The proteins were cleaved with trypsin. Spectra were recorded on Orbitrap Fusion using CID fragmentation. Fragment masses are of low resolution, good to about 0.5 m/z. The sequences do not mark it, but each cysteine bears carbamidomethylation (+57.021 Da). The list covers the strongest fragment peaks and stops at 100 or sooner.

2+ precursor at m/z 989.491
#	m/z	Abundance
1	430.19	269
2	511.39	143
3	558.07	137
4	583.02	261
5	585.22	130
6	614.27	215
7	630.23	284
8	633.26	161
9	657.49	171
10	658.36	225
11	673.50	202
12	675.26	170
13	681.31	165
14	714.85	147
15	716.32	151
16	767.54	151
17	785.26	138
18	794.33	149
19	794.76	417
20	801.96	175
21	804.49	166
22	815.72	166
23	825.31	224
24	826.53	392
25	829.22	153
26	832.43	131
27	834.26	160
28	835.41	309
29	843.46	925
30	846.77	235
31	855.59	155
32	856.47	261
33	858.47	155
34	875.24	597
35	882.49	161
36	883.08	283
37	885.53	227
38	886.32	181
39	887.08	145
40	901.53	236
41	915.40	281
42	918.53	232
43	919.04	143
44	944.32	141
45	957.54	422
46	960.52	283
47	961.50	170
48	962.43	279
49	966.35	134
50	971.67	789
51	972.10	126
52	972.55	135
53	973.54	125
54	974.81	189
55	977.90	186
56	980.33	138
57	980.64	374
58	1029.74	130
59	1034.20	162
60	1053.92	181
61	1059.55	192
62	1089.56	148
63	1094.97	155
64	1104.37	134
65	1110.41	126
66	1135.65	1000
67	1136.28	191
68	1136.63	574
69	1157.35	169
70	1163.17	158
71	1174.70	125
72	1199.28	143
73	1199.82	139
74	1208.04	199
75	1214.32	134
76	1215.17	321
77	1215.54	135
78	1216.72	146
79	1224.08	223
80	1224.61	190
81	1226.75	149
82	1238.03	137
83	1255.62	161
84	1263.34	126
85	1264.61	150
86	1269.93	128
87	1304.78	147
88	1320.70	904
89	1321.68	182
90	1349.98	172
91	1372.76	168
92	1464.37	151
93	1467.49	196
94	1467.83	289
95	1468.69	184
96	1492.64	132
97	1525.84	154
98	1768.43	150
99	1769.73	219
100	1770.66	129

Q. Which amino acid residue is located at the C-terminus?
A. Residue: arginine (R).

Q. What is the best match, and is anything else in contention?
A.
1. AASPALFGQPYAEAWAATR, 99%

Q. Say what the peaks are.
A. b6 511.39, b7 658.36, y6 675.26, y7 804.49, y15^2 826.53, b9 843.46, y8-NH3 858.47, y16^2 875.24, y17^2 918.53, parent-H2O^2 980.64, y10 1135.65, b12 1174.70, y12 1320.70, y12 isotope 1321.68, y13 1467.83, y13 isotope 1468.69

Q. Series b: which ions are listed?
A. b6, b7, b9 and b12.

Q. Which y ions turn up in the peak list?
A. y6, y7, y10, y12, y13, y15, y16 and y17.